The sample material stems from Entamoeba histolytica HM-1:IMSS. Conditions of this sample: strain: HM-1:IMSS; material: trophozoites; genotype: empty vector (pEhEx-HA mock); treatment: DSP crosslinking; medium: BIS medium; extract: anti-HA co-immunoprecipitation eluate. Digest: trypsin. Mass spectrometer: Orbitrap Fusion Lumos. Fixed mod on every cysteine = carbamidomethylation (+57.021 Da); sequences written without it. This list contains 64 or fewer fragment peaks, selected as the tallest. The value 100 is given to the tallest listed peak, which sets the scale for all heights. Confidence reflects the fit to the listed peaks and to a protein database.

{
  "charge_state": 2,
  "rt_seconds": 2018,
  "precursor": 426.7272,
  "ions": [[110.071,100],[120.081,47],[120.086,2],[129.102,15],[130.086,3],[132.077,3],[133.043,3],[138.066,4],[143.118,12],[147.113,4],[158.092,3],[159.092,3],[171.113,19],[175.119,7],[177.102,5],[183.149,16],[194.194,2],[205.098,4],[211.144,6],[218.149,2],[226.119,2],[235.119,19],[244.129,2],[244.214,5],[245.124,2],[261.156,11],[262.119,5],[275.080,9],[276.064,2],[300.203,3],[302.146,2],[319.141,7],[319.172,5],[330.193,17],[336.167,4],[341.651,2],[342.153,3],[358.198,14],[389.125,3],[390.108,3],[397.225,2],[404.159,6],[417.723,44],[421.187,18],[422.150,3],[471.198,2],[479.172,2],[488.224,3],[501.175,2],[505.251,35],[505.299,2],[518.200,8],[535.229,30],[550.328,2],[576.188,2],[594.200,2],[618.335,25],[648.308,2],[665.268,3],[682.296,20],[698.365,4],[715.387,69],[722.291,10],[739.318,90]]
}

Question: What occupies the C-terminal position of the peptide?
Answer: Arginine, written R.

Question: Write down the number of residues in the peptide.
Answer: Peptide length = 7 residues.

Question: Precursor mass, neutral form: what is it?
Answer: 851.440 Da, where the mass equals 2 times (m/z − 1.00728).

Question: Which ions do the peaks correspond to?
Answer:
175.119: y(1) +R
319.172: y(3) +GS
505.251: y(4) +W
618.335: y(5) +L
715.387: y(6) +P
358.198: y(6)^2
235.119: b(2) +HP
158.092: y(1)-NH3
245.124: y(2)-NH3
302.146: y(3)-NH3
488.224: y(4)-NH3
698.365: y(6)-NH3
330.193: b(3)-H2O
417.723: prec-H2O^2
183.149: PL-CO internal
211.144: PL internal
397.225: PLW internal
110.071: H immonium
159.092: W immonium

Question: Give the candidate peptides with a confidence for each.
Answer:
- HPLWGSR [very strong]

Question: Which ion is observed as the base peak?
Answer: m/z 110.071 is H immonium: the immonium ion of histidine.

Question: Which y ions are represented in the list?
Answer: y1, y3, y4, y5 and y6.

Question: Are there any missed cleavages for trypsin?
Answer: The peptide contains none.